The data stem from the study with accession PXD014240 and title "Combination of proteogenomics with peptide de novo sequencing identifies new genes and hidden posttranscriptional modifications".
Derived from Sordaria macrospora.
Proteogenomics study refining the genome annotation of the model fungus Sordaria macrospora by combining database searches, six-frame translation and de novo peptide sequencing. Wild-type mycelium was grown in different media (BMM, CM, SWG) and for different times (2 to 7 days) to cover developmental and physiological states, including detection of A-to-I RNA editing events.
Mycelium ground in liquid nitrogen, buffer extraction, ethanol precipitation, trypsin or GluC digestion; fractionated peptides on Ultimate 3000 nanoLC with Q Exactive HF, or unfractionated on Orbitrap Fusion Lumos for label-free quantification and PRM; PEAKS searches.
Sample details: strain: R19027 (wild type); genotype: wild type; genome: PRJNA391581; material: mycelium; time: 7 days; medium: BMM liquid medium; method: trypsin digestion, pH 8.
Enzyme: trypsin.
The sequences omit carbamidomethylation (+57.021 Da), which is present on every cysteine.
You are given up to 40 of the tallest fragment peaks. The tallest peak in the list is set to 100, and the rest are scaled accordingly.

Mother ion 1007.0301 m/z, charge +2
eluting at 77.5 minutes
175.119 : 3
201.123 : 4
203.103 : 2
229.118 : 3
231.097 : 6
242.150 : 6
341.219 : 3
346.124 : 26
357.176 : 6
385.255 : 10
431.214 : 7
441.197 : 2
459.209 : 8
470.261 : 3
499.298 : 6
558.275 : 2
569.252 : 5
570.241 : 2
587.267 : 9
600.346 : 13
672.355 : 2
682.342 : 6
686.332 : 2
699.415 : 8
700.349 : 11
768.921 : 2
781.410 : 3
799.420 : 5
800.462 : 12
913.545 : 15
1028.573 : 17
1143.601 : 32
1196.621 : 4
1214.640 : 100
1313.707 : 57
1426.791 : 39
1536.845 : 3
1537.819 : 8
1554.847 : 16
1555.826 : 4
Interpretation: TQ[+0.9840]DIQLVADDLTVTNPIR, probability 0.98
Modified residues: deamidation on Q2
Calculated mass: 2012.0426 Da
Matched intensity: 98%
Backbone bonds with an ion: 15 of 17
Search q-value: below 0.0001
From protein: Enolase (SMACR_00379, A0A8S8ZQ61)
Taxon: Sordaria macrospora
Precursor neutral mass: 2012.046 Da
Order taken from the database: T1-Q2, P16-I17
Assignments: 175.119 = y1, 385.255 = y3, 499.298 = y4, 600.346 = y5, 699.415 = y6, 800.462 = y7, 913.545 = y8, 1028.573 = y9, 1143.601 = y10, 1214.640 = y11, 1313.707 = y12, 1426.791 = y13, 1554.847 = y14, 231.097 = b2, 346.124 = b3, 459.209 = b4, 587.267 = b5, 700.349 = b6, 799.420 = b7, 1196.621 = y11-H2O, 1536.845 = y14-H2O, 1537.819 = y14-NH3, 768.921 = y14-H2O(2+), 441.197 = b4-H2O, 569.252 = b5-H2O, 570.241 = b5-NH3, 682.342 = b6-H2O, 781.410 = b7-H2O, 203.103 = a2, 431.214 = a4, 672.355 = a6, 201.123 = internal TV, 229.118 = internal DI, 242.150 = internal IQ, 341.219 = internal QLV, 357.176 = internal DIQ, 470.261 = internal DIQL